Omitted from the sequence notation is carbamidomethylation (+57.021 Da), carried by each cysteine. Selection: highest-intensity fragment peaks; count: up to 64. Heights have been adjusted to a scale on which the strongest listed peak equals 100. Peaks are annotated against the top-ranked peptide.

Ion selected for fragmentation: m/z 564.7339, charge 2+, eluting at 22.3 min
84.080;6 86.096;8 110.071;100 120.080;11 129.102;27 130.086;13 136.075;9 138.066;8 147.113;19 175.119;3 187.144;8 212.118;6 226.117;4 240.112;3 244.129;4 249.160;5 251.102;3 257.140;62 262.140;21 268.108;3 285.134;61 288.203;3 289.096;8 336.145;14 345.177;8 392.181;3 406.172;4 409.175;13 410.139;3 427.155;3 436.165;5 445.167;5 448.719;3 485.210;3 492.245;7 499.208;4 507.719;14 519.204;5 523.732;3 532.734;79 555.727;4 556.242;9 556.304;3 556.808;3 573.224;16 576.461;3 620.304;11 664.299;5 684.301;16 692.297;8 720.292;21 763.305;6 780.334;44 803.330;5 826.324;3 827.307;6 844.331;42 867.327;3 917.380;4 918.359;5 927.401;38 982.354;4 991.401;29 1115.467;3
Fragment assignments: 147.11: y1+, 262.14: y2+, 409.18: y3+, 556.24: y4+, 684.30: y6+, 844.33: y7+, 991.40: y8+, 285.13: b2+, 445.17: b3+, 573.22: b5+, 720.29: b6+, 867.33: b7+, 982.35: b8+, 129.10: y1-H2O+, 130.09: y1-NH3+, 244.13: y2-H2O+, 345.18: y3-CH4SO+, 492.25: y4-CH4SO+, 620.30: y6-CH4SO+, 780.33: y7-CH4SO+, 826.32: y7-H2O+, 827.31: y7-NH3+, 927.40: y8-CH4SO+, 427.16: b3-H2O+, 803.33: b7-CH4SO+, 918.36: b8-CH4SO+, 257.14: a2+, 692.30: a6+, 532.73: precursor-CH4SO++, 555.73: precursor-H2O++, 289.10: internal CGA, 410.14: internal FM(+15.99)D, 436.17: internal FCGA, 84.08: Imm-K-NH3, 110.07: Imm-H, 120.08: Imm-F
Likeliest peptide: HFCGAFM(+15.99)DK, probability 0.99
Molecular formula: C49H69N13O14S2 | Monoisotopic mass: 1127.4528 Da | Precursor error: +0.4 ppm | Explained intensity: 83% | Backbone bonds with an ion: 7 of 8 | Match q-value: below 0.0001 | Measured neutral mass: 1127.453 Da | Order taken from the database: G4-A5

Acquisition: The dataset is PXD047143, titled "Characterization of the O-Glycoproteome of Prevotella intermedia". The sample was prepared from Prevotella intermedia ATCC 25611 = DSM 20706. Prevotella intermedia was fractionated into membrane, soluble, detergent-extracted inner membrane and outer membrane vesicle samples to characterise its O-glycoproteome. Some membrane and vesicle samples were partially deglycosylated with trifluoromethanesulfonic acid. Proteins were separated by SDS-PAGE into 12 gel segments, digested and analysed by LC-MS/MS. Sample conditions: strain: ATCC 25611. The enzyme used for digestion was trypsin. Data were collected on Orbitrap Fusion Lumos.